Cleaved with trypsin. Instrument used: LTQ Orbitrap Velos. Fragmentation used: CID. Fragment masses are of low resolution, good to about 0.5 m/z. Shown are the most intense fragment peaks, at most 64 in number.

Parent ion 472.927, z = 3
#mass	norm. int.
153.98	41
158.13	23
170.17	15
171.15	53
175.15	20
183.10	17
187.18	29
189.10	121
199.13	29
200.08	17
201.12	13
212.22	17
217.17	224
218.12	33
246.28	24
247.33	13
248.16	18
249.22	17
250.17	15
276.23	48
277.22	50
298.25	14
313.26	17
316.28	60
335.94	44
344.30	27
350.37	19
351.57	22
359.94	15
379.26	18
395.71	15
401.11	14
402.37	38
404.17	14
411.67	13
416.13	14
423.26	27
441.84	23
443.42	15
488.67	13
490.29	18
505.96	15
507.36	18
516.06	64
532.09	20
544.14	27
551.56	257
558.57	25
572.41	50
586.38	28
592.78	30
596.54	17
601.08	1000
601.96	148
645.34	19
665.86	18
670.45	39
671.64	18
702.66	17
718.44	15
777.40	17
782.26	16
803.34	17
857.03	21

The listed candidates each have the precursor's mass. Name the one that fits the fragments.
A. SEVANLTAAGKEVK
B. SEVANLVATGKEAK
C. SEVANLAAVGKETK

Option A. b and y ions matched to peaks: 13 for A, 10 for B and 10 for C.

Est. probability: 99%
Assignments: 189.10 a2, 199.13 b2-H2O, 217.17 b2, 246.28 y2, 402.37 y8++, 516.06 y10++, 551.56 y11++, 601.08 y12++